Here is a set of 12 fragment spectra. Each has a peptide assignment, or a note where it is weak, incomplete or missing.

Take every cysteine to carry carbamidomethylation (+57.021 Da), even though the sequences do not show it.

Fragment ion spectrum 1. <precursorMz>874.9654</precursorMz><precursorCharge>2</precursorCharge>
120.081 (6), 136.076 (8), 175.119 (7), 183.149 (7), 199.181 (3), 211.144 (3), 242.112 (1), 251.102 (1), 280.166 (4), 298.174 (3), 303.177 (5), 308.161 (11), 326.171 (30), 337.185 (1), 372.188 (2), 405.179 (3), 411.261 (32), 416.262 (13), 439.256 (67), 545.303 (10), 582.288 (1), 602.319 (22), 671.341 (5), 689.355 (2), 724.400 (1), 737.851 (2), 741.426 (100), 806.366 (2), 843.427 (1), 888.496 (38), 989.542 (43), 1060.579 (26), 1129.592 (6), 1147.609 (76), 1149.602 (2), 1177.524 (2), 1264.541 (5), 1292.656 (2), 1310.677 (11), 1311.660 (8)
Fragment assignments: 175.119 [y1 +R] | 303.177 [y2 +Q] | 416.262 [y3 +I] | 545.303 [y4 +E] | 741.426 [y6 +PV] | 888.496 [y7 +F] | 989.542 [y8 +T] | 1060.579 [y9 +A] | 1147.609 [y10 +S] | 1310.677 [y11 +Y] | 326.171 [b3 +[Gln->pyro-Glu]-QTL] | 439.256 [b4 +L] | 602.319 [b5 +Y] | 689.355 [b6 +S] | 724.400 [y6-NH3] | 1129.592 [y10-H2O] | 1292.656 [y11-H2O] | 308.161 [b3-H2O] | 671.341 [b6-H2O] | 843.427 [b8-H2O] | 298.174 [a3] | 411.261 [a4] | 251.102 [int. YS] | 120.081 [Imm-F] | 136.076 [Imm-Y]
Top candidate: [Gln->pyro-Glu]-QTLLYSATFPVEIQR 99%
Precursor mass error: +1.0 ppm
Bonds covered: 11 of 14
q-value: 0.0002
From protein: Probable eukaryotic initiation factor 4A (Tb10.61.2130, Q388E8)
Residues whose order the peaks leave open: Q1-L3, P10-V11

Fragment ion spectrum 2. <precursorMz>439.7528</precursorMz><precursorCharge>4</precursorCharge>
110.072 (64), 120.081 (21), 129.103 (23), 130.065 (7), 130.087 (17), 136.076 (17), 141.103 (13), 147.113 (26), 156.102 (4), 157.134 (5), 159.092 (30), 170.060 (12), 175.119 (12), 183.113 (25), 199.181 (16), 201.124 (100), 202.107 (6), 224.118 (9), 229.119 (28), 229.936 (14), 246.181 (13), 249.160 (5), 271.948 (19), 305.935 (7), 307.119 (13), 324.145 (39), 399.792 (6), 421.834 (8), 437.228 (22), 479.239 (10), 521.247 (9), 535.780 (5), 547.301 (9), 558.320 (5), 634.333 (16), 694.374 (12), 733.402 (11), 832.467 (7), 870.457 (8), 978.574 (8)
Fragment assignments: 147.113 [y1 +K] | 246.181 [y2 +V] | 978.574 [y9] | 558.320 [y10++ +H] | 229.119 [b2 +LD] | 129.103 [y1-H2O] | 130.087 [y1-NH3] | 201.124 [a2] | 324.145 [int. WH] | 437.228 [int. LWH] | 521.247 [int. PQGTH] | 634.333 [int. PQGTHL] | 110.072 [Imm-H] | 159.092 [Imm-W]
Top candidate: LDLLWHPQGTHLVVK 90%
Precursor mass error: -0.6 ppm
Bonds covered: 5 of 14
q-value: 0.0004
From protein: Translation initiation factor, putative (Tb05.26K5.1010, Q57ZT3)
Residues whose order the peaks leave open: L1-D2, L3-W5, P7-V13

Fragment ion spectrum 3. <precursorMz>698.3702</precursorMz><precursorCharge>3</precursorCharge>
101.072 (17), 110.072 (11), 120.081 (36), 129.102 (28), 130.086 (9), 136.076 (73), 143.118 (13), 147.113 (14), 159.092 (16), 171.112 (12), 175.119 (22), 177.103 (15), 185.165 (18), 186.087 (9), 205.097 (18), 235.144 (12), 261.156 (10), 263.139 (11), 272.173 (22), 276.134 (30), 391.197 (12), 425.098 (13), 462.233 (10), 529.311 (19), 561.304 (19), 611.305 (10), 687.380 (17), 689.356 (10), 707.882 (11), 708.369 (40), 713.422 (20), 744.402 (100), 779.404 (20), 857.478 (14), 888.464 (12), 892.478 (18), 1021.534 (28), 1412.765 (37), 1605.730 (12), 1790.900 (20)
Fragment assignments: 175.119 [y1 +R] | 272.173 [y2 +P] | 529.311 [y5 +SAV] | 687.380 [y7 +SA] | 744.402 [y8 +G] | 857.478 [y9 +I] | 263.139 [b2 +YV] | 391.197 [b3 +Q] | 462.233 [b4 +A] | 561.304 [b5 +V] | 689.356 [b6 +Q] | 235.144 [a2] | 143.118 [int. AV-CO] | 171.112 [int. AV] | 101.072 [Imm-Q] | 136.076 [Imm-Y]
Top candidate: YVQAVQPTVSYIGSASAVPR 99%
Precursor mass error: -3.1 ppm
Bonds covered: 11 of 19
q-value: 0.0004
From protein: Mitochondrial processing peptide beta subunit, putative (Tb09.160.3110, Q38F91)
Residues whose order the peaks leave open: Y1-V2, P7-Y11, S14-A15, S16-V18

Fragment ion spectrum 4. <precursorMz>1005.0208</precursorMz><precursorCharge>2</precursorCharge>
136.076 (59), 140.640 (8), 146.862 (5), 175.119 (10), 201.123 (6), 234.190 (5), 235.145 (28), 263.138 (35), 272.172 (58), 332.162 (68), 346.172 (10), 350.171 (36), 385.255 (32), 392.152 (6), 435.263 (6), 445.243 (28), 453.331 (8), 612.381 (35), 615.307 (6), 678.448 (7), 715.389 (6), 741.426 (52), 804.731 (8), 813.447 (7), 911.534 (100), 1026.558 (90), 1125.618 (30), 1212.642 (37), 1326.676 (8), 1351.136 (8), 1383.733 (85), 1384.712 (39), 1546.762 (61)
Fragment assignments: 175.119 [y1 +R] | 272.172 [y2 +P] | 385.255 [y3 +L] | 612.381 [y6 +GGI] | 741.426 [y7 +E] | 911.534 [y9 +GL] | 1026.558 [y10 +D] | 1125.618 [y11 +V] | 1212.642 [y12 +S] | 1383.733 [y14 +GN] | 1546.762 [y15 +Y] | 263.138 [b2 +VY] | 350.171 [b3 +S] | 332.162 [b3-H2O] | 445.243 [b4-H2O] | 235.145 [a2] | 201.123 [int. SL] | 136.076 [Imm-Y]
Top candidate: VYSLYGNSVDGLEGGILPR 99%
Precursor mass error: +0.2 ppm
Bonds covered: 13 of 18
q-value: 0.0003
From protein: Kinesin-like protein, putative (Tb11.01.2530, Q383K3)
Residues whose order the peaks leave open: V1-Y2, G6-N7, G11-L12, G14-I16

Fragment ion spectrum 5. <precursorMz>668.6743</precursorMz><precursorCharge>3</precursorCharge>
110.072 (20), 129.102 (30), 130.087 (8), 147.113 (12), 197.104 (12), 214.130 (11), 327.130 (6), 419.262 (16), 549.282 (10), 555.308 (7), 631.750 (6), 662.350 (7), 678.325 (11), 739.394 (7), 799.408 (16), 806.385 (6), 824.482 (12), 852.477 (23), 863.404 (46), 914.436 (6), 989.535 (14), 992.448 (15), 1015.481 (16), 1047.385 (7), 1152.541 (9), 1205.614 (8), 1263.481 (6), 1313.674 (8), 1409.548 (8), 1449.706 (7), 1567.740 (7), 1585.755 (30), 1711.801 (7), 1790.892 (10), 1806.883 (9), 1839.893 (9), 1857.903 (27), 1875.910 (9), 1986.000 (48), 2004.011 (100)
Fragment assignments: 147.113 [y1 +K] | 419.262 [y4 +SGK] | 662.350 [y7 +GAD] | 799.408 [y8 +H] | 914.436 [y9 +D] | 1015.481 [y10 +T] | 1152.541 [y11 +H] | 1449.706 [y14 +PSL] | 1790.892 [y17 +PIM] | 214.130 [b2 +GR] | 555.308 [b5 +PIM] | 739.394 [b7 +PS] | 852.477 [b8 +L] | 989.535 [b9 +H] | 1205.614 [b11 +TD] | 1585.755 [b15] | 1857.903 [b18 +SGK] | 129.102 [y1-H2O] | 130.087 [y1-NH3] | 197.104 [b2-NH3] | 1567.740 [b15-H2O] | 1711.801 [b17-H2O] | 1839.893 [b18-H2O] | 824.482 [a8] | 2004.011 [precursor] | 110.072 [Imm-H]
Top candidate: GRPIMPSLHTDHGADSGKK 99%
Precursor mass error: +0.2 ppm
Bonds covered: 10 of 18
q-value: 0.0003
From protein: Cilia- and flagella-associated protein 36 (Tb10.70.1130, Q38B23)
Residues whose order the peaks leave open: G1-R2, P3-M5, P6-S7, G13-D15, S16-K18

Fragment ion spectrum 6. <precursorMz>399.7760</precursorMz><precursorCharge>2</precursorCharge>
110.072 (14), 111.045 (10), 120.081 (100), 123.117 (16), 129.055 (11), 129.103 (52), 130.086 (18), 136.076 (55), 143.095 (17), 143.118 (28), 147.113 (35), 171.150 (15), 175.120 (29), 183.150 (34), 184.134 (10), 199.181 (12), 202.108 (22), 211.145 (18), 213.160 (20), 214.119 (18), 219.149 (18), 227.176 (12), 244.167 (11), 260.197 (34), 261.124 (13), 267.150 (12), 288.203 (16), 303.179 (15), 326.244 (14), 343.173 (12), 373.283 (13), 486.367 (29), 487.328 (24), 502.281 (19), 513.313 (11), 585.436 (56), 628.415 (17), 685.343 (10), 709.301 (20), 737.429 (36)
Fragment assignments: 147.113 [y1 +K] | 260.197 [y2 +L] | 373.283 [y3 +I] | 486.367 [y4 +L] | 585.436 [y5 +V] | 214.119 [b3 +GGV] | 129.103 [y1-H2O] | 130.086 [y1-NH3] | 326.244 [int. VLI]
Top candidate: GGVVLILK 99%
Precursor mass error: -0.0 ppm
Bonds covered: 5 of 7
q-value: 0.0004
From protein: C3H1-type domain-containing protein (Tb11.02.1470, Q386B7)
Residues whose order the peaks leave open: G1-V3

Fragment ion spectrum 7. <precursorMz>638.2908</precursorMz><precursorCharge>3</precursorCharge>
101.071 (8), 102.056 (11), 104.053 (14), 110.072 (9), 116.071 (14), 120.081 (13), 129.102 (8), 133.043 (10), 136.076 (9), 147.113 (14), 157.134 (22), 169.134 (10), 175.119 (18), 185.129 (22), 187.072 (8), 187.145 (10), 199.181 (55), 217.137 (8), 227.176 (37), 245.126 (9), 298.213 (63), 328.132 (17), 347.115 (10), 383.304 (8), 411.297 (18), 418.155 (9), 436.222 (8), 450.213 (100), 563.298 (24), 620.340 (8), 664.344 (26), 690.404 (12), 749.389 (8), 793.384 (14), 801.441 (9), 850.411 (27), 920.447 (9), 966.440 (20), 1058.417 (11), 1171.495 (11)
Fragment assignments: 147.113 [y1 +K] | 436.222 [y4 +SAM] | 620.340 [y6 +IA] | 749.389 [y7 +E] | 966.440 [y9 +GC] | 347.115 [b2 +CW] | 418.155 [b3 +A] | 129.102 [y1-H2O] | 245.126 [y5-H2O++] | 133.043 [a1] | 102.056 [Imm-E] | 104.053 [Imm-M]
Top candidate: CWATTDVIGCEIASAMK 90%
Precursor mass error: -1.2 ppm
Bonds covered: 7 of 16
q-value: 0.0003
From protein: Glycerol-3-phosphate dehydrogenase [NAD(+)], glycosomal (GPD, P90593)
Residues whose order the peaks leave open: C1-W2, T4-I8, G9-C10, I12-A13, S14-M16

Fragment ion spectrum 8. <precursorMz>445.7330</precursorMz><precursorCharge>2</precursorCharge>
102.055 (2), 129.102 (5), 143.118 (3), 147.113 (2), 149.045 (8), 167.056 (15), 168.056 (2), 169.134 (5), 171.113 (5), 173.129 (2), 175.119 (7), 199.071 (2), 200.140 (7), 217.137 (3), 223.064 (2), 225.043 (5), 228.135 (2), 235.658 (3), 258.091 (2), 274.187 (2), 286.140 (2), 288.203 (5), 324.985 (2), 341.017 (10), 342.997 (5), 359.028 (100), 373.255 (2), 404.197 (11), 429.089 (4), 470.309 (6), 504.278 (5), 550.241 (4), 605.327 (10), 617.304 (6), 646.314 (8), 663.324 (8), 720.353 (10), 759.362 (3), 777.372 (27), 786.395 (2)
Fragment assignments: 175.119 [y1 +R] | 288.203 [y2 +I] | 504.278 [y4 +SE] | 605.327 [y5 +T] | 720.353 [y6 +D] | 777.372 [y7 +G] | 171.113 [b2 +LG] | 286.140 [b3 +D] | 759.362 [y7-H2O] | 143.118 [a2] | 102.055 [Imm-E]
Top candidate: LGDTSEIR 99%
Precursor mass error: +1.1 ppm
Bonds covered: 6 of 7
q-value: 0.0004
From protein: Translation initiation factor, putative (Tb05.26K5.1010, Q57ZT3)
Residues whose order the peaks leave open: S5-E6

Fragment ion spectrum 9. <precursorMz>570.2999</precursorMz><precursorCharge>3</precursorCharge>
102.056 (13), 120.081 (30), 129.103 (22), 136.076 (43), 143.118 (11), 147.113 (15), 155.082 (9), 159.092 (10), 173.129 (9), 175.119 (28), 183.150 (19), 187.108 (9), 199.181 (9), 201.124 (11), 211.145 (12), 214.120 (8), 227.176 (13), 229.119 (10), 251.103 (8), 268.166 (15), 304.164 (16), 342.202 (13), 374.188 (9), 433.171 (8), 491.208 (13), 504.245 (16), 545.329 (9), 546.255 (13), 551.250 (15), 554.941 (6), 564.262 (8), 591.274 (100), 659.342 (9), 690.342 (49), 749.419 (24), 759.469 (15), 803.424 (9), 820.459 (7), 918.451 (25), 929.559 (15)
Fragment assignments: 175.119 [y1 +R] | 304.164 [y2 +E] | 504.245 [y4 +AE] | 591.274 [y5 +S] | 690.342 [y6 +V] | 803.424 [y7 +L] | 918.451 [y8 +D] | 564.262 [b5] | 433.171 [b4-H2O] | 546.255 [b5-H2O] | 659.342 [b6-H2O] | 102.056 [a1] | 187.108 [int. VS] | 199.181 [int. IL-CO] | 201.124 [int. LD-CO] | 227.176 [int. IL] | 229.119 [int. LD] | 251.103 [int. SY] | 342.202 [int. LLD] | 136.076 [Imm-Y]
Top candidate: EASYILLDLVSAEER with an M+1 precursor 90%
Bonds covered: 8 of 14
Residues whose order the peaks leave open: E1-I5, A12-E13

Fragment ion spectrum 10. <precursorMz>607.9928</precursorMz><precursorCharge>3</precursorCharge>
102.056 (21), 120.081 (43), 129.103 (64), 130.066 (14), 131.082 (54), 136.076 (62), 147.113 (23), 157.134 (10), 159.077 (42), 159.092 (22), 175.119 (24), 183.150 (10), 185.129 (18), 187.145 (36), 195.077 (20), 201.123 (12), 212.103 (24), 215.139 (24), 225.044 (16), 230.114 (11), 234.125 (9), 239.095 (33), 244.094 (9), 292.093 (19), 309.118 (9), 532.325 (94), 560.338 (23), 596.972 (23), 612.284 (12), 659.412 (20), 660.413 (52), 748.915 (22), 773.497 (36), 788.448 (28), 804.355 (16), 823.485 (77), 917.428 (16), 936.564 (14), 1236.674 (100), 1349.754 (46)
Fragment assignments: 175.119 [y1 +R] | 532.325 [y4 +PFL] | 660.413 [y5 +K] | 823.485 [y6 +Y] | 936.564 [y7 +I] | 1236.674 [y10 +GNE] | 1349.754 [y11 +L] | 748.915 [y12++ +F] | 212.103 [b2 +NP] | 195.077 [b2-NH3] | 309.118 [b3-NH3] | 244.094 [int. NE] | 102.056 [Imm-E] | 120.081 [Imm-F] | 136.076 [Imm-Y]
Top candidate: NPNFLGNEIYKPFLR 99%
Precursor mass error: -0.4 ppm
Bonds covered: 9 of 14
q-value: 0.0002
From protein: propanoyl-CoA C-acyltransferase (Tb08.26A17.500, Q57XD5)
Residues whose order the peaks leave open: N1-P2, G6-E8, P12-L14

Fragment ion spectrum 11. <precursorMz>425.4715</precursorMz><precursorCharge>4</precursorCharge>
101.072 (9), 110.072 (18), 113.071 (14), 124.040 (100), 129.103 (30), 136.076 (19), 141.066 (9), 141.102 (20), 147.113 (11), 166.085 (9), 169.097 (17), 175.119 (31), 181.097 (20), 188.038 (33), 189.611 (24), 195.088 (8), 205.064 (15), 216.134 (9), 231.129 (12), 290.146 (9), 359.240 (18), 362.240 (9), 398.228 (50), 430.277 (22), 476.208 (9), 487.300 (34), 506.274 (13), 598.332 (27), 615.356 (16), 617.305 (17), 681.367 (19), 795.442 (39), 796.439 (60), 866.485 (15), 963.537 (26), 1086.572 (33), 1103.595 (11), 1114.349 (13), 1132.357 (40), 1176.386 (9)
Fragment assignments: 147.113 [y1 +K] | 362.240 [y3 +SK] | 129.103 [y1-H2O] | 101.072 [Imm-Q] | 110.072 [Imm-H]
Top candidate: AQGHTKEDIDELSKK 60%; alternatively something unlisted 40%

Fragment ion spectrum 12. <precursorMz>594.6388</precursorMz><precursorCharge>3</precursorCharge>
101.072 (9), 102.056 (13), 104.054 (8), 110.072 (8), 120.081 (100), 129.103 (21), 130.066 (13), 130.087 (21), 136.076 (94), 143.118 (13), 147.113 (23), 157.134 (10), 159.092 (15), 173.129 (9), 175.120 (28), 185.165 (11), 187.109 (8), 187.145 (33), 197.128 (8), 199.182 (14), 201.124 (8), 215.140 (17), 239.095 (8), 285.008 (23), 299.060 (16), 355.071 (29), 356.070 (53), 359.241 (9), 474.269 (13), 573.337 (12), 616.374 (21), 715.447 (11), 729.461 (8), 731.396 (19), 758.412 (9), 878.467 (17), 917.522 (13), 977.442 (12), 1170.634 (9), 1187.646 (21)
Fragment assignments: 175.120 [y1 +R] | 359.241 [y3 +LA] | 474.269 [y4 +D] | 573.337 [y5 +V] | 758.412 [y7 +NA] | 215.140 [b2 +TI] | 197.128 [b2-H2O] | 187.145 [a2] | 102.056 [Imm-E] | 120.081 [Imm-F]
Top candidate: TILFSEGFENAVDLAR 90%
Precursor mass error: -2.8 ppm
Bonds covered: 6 of 15
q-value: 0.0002
Residues whose order the peaks leave open: T1-I2, L3-E9, N10-A11, L14-A15

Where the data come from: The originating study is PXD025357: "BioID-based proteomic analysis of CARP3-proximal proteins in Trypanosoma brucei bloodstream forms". Sample species: Trypanosoma brucei. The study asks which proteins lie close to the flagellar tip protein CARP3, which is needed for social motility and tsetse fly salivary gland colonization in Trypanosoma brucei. Protein digestion was performed with trypsin. Source instrument: Q Exactive. Peaks come from MaxQuant's processed lists, in which most multiply charged fragments are given as 1+.